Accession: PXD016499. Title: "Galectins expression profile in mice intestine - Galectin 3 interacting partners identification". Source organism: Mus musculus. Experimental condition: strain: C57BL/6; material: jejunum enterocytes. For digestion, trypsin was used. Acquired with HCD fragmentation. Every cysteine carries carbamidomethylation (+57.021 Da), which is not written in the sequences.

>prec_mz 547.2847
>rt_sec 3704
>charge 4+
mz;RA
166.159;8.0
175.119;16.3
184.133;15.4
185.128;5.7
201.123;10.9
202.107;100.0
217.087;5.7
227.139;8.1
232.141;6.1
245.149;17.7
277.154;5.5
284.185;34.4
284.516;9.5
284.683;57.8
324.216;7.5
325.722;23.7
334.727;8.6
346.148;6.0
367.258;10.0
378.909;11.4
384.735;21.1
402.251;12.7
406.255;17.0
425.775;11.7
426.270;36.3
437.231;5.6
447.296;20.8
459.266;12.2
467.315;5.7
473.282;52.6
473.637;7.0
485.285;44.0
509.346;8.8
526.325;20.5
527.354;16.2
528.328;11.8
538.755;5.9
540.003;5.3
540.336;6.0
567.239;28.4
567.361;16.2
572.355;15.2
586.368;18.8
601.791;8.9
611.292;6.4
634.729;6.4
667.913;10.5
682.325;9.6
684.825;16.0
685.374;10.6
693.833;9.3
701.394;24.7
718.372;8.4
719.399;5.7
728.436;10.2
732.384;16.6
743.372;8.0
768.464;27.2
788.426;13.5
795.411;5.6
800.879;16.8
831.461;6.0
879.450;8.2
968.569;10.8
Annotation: 175.119: y1, 473.282: y4, 586.368: y5, 701.394: y6, 527.354: b5, 601.791: b11(2+), 693.833: b13(2+), 743.372: b14(2+), 800.879: b15(2+), 509.346: b5-H2O, 684.825: b13-H2O(2+)
Suggested sequence: KILATPPQEDAPSVDIANIR, carrying a calcium ion in place of two protons (+37.947 Da) at an undetermined site
Estimated probability: 40%
Other contenders: anything else (prob. 60%)